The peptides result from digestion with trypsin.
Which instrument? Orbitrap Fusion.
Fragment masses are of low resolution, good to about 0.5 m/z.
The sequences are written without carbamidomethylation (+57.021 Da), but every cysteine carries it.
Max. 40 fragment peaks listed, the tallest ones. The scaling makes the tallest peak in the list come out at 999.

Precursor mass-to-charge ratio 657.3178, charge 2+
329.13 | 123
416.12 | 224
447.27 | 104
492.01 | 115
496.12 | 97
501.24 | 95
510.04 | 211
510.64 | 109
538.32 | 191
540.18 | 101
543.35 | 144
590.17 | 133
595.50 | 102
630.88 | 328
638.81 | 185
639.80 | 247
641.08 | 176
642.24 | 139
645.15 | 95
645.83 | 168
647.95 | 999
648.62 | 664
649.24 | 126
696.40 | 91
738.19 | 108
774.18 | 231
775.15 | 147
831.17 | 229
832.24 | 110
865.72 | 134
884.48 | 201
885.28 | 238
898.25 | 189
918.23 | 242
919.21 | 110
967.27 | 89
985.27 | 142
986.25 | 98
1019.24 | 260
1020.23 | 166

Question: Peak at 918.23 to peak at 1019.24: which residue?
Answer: The peaks are 101.01 apart, matching threonine (T) with residue mass 101.05.

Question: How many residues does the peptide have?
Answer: It contains 12 residues.

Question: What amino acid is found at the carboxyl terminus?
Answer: It is arginine (R).

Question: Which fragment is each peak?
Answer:
329.13,y3 +PGR
416.12,y4 +S
774.18,y7 +PNF
831.17,y8 +G
918.23,y9 +S
1019.24,y10 +T
510.04,y10++
540.18,b5
898.25,b8 +PNF
985.27,b9 +S
967.27,b9-H2O
647.95,parent-H2O++
775.15,y7 iso1
832.24,y8 iso1
919.21,y9 iso1
986.25,b9 iso1
1020.23,y10 iso1

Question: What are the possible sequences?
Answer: FFTSGPNFSPGR
Assignment confidence: confident, 99%

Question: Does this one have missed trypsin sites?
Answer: It has none.

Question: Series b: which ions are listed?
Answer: b5, b8 and b9.

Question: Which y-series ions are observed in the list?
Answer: y3, y4, y7, y8, y9 and y10.